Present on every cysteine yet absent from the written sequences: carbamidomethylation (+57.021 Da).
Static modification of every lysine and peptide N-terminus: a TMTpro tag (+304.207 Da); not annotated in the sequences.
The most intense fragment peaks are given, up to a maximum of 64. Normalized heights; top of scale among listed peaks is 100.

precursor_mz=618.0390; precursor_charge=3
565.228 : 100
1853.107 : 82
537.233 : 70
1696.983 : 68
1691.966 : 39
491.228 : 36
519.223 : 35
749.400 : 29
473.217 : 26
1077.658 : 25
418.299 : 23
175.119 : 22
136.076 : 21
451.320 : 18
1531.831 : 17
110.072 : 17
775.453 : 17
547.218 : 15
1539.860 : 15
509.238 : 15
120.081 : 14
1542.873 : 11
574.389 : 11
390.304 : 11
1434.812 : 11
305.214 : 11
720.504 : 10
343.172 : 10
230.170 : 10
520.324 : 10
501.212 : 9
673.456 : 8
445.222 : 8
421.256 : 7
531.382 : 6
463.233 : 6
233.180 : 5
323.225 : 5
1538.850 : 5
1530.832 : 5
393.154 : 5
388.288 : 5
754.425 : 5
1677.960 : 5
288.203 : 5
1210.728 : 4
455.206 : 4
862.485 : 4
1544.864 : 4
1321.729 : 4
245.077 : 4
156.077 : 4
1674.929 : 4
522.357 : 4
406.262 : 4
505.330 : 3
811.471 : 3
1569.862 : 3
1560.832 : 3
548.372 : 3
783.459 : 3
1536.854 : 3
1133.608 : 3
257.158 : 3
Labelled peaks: 175.119 y1+ +R, 288.203 y2+ +I, 720.504 y3+ +K, 1077.658 y6+ +LED, 1321.729 y8+ +Q[Deamidated]D, 1434.812 y9+ +L, 418.299 b1+ +I, 531.382 b2+ +L, 775.453 b4+ +Q[Deamidated]D, 390.304 a1+, 305.214 cleaved tag
Top candidate: ILQ[Deamidated]DLEDKIR
Posterior probability: 70%
Measured neutral mass: 1851.095 Da

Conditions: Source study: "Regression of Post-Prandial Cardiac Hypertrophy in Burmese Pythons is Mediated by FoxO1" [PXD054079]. The analysed material came from Python bivittatus. Experimental condition: material: heart ventricle tissue; mixed: pooled feeding timepoints (TMT multiplex). The enzyme used for digestion was trypsin. Acquisition instrument: Q Exactive HF-X. Note that fragments of known charge are reported as if singly charged.